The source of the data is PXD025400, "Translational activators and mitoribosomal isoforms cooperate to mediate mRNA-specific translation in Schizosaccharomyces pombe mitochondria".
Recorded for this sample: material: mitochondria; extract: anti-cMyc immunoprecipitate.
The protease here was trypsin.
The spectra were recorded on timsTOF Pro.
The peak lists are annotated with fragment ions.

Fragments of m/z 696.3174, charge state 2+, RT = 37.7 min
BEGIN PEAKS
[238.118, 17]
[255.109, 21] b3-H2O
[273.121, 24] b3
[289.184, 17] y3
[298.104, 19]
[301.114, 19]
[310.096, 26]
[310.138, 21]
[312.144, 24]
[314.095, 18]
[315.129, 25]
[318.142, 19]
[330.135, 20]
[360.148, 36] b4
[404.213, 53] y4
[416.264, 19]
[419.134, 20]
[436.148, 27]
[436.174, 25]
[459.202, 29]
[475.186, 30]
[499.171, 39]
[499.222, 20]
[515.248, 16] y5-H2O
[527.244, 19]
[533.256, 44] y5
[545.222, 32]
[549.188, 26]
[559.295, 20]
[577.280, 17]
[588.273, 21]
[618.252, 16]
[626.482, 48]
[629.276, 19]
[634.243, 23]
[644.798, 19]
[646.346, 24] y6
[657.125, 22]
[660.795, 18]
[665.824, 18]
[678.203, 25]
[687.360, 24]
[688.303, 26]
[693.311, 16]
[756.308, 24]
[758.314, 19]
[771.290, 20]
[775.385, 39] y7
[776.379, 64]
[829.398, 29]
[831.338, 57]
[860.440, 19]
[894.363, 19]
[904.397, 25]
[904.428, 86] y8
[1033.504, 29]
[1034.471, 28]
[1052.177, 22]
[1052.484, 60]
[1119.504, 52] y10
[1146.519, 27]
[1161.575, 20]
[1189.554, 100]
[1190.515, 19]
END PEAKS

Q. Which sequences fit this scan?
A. SNASQEEIEDAAK - near certain, 99%

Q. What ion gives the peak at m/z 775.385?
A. At m/z 775.385: y7, corresponding to the last 7 residues (EIEDAAK), charge 1+.

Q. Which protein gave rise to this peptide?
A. ATP-dependent permease MDL1, mitochondrial (mdl1, Q9Y7M7), residues 583 to 595.

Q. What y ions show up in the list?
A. y3, y4, y5, y6, y7, y8 and y10.